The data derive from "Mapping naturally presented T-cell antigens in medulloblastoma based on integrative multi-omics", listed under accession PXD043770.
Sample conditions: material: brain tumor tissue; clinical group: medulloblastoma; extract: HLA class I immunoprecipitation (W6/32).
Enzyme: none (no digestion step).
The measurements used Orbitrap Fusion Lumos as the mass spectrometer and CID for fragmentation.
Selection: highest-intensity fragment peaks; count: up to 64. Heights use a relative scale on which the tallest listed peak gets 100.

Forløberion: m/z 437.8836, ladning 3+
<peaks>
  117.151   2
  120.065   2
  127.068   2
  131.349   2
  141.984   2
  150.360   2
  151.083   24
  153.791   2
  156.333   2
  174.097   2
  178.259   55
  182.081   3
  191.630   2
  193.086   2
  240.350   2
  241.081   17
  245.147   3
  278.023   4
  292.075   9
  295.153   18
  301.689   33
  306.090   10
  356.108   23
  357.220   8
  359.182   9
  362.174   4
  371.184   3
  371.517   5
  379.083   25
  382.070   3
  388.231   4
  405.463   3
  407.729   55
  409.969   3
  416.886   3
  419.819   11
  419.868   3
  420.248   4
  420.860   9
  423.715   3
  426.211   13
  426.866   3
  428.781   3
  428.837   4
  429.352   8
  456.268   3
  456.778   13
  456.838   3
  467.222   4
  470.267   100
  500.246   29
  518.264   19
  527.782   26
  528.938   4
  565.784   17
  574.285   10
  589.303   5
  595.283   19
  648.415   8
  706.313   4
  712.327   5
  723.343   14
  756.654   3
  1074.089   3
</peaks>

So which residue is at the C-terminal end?
Y, that is, tyrosine.

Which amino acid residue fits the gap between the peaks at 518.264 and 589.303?
For a gap of 71.039, the match is alanine (A), with residue mass 71.037.

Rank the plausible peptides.
KEM[+15.9949]IAQQREY, probability 99%

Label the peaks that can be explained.
- 182.081: y1
- 295.153: b5²⁺
- 359.182: b6²⁺
- 362.174: y5²⁺
- 467.222: y3
- 518.264: b4
- 565.784: b9²⁺
- 589.303: b5
- 595.283: y4
- 706.313: y5-NH3
- 723.343: y5

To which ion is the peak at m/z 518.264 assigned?
m/z 518.264 represents b4, namely the first 4 residues (KEMI), charge 1+.

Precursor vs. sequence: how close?
Taking 437.8836 as the calculated m/z, the error equals +0.1 ppm.